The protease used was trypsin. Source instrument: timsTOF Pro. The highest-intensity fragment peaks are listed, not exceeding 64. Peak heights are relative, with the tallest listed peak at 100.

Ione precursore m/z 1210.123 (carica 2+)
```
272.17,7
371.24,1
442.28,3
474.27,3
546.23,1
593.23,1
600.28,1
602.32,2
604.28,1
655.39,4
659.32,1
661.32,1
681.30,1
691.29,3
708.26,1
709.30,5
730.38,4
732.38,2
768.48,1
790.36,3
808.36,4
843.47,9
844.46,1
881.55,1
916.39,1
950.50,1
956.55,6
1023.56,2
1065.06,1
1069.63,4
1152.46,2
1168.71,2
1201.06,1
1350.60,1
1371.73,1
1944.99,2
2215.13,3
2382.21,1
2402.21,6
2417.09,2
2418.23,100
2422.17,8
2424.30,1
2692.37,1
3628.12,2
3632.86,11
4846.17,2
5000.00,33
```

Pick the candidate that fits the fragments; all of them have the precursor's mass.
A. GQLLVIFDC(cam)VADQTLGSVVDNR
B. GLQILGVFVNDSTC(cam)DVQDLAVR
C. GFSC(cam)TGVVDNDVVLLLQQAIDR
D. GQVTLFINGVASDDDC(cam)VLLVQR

GFSC(cam)TGVVDNDVVLLLQQAIDR, option C. b and y ions matched: 1 for A, 0 for B, 12 for C and 0 for D.

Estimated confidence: confident, 99%
Interpreted peaks: 843.47 (y7), 956.55 (y8), 709.30 (b7), 1069.63 (y9), 730.38 (y6), 808.36 (b8), 2215.13 (y20), 691.29 (b7-18), 790.36 (b8-18), 474.27 (y4), 602.32 (y5), 1152.46 (b11), 1168.71 (y10), 1350.60 (b13), 681.30 (a7)